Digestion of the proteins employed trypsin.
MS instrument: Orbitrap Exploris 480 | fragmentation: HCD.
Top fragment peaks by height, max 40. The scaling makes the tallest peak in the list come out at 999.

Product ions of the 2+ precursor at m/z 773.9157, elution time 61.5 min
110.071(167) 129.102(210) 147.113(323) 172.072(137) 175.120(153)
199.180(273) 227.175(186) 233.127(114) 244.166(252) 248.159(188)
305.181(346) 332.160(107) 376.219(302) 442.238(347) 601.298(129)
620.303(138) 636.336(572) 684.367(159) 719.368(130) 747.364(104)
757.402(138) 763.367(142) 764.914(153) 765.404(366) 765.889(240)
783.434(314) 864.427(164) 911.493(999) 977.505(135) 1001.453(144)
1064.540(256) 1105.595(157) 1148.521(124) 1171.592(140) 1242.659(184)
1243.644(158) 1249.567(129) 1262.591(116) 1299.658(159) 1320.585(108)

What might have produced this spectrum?
RAVDELVQPYAGTK [near certain, 99%]

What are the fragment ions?
129.102 (y1-H2O); 147.113 (y1); 248.159 (y2); 305.181 (y3); 332.160 (internal PYA); 376.219 (y4); 442.238 (b4); 636.336 (y6); 684.367 (b6); 747.364 (y7-NH3); 764.914 (parent-H2O 2+); 765.404 (parent-NH3 2+); 783.434 (b7); 911.493 (b8); 1105.595 (y10); 1171.592 (b10); 1242.659 (b11); 1299.658 (b12)

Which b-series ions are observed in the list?
b4, b6, b7, b8, b10, b11 and b12.